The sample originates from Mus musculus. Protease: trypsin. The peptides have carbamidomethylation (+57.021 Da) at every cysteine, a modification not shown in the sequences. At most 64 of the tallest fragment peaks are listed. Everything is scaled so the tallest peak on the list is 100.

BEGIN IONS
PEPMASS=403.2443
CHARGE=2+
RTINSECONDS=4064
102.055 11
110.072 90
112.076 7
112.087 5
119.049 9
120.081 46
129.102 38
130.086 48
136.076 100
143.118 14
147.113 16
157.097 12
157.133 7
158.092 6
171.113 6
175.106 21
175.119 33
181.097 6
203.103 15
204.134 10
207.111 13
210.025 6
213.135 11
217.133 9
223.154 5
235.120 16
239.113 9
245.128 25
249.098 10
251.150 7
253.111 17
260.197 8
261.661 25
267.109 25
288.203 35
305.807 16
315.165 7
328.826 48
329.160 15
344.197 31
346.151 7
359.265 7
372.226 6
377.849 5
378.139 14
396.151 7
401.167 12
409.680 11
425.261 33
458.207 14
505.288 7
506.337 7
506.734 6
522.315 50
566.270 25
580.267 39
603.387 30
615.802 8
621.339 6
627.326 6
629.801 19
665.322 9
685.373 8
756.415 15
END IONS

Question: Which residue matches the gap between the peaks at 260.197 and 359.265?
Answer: The difference is 99.068, which corresponds to valine (V), residue mass 99.068.

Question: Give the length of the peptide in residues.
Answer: It has 7 residues.

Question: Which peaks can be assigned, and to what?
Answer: immonium F (120.081) | y1-H2O (129.102) | y1-NH3 (130.086) | y1 (147.113) | a2 (175.106) | b2 (203.103) | y2 (260.197) | y3 (359.265) | y4 (506.337) | y5 (603.387)

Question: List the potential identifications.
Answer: TTPFVIK (0.98)
Another precursor seems to contribute: HEEHERPPFVAYPHLR, 5+, precursor 403.61. Ions: y1 (175.119) | b2 (267.109) | y2 (288.203) | b3 (396.151) | y3 (425.261) | y4 (522.315) | y5 (685.373) | y6 (756.415)